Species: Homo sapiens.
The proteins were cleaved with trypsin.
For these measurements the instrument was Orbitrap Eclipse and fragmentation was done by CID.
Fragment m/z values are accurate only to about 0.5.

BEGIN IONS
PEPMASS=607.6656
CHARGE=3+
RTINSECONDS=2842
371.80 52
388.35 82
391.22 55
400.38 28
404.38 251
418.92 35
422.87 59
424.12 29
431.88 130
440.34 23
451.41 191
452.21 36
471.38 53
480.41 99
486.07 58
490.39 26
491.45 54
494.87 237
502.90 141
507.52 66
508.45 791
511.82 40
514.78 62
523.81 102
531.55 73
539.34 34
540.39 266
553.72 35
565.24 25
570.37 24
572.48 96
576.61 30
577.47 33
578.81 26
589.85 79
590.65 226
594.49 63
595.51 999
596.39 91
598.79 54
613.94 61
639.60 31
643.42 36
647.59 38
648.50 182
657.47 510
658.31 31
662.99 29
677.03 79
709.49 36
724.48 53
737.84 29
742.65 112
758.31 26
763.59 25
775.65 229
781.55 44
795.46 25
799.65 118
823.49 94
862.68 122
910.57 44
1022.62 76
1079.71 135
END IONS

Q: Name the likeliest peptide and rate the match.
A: [TMTpro]-VSVGQSC[Carbamidomethyl]GFSGK[TMTpro]
Confidence: 99%

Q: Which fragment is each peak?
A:
m/z 451.41: y1
m/z 508.45: y2
m/z 595.51: y3
m/z 742.65: y4
m/z 799.65: y5
m/z 480.41: y6²⁺
m/z 523.81: y7²⁺
m/z 709.49: y11²⁺
m/z 404.38: b1
m/z 590.65: b3
m/z 647.59: b4
m/z 775.65: b5
m/z 388.35: b5²⁺
m/z 862.68: b6
m/z 431.88: b6²⁺
m/z 1022.62: b7
m/z 1079.71: b8
m/z 540.39: b8²⁺
m/z 613.94: b9²⁺
m/z 657.47: b10²⁺
m/z 577.47: y3-H2O
m/z 572.48: b3-H2O
m/z 502.90: b7-H2O²⁺
m/z 648.50: b10-H2O²⁺
m/z 596.39: y3 isotope

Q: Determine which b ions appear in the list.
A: b1, b3, b4, b5, b6, b7, b8, b9 and b10.